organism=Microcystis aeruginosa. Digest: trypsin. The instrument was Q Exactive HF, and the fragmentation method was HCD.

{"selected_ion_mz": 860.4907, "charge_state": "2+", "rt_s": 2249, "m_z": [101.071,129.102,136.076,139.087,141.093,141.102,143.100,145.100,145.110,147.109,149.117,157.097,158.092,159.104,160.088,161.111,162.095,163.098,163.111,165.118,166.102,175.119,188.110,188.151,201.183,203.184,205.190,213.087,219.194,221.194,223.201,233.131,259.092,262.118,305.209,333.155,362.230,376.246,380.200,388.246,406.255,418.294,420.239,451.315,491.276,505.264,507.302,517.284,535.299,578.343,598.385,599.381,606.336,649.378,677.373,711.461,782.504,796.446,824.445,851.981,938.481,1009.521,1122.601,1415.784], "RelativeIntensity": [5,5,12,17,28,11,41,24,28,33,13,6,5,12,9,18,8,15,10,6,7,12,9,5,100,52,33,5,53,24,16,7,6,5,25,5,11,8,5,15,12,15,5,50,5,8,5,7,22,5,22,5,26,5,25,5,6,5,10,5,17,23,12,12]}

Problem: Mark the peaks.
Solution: y1 = 451.315, y2 = 598.385, y3 = 711.461, y4 = 782.504, b1 = 406.255, b2 = 535.299, b3 = 606.336, b4 = 677.373, b5 = 824.445, b6 = 938.481, b7 = 1009.521, b8 = 1122.601, b2-H2O = 517.284, a2 = 507.302, a3 = 578.343, a4 = 649.378, a5 = 796.446, precursor-NH3 2+ = 851.981, int. AFN = 333.155, whole tag = 305.209

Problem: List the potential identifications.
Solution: {"[+304.2054]-TEAAFNAIFK[+304.2054]": "99%"}

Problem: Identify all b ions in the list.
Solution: b1, b2, b3, b4, b5, b6, b7 and b8.

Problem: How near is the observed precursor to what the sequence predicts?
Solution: The m/z calculates to 860.4981, so the error is -8.6 ppm.

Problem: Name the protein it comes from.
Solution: Tetratricopeptide TPR_2 (MAE_53600, B0JYE4), residues 47 to 56.

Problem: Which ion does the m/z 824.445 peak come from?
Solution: m/z 824.445 is b5: the first 5 residues (TEAAF), charge 1+.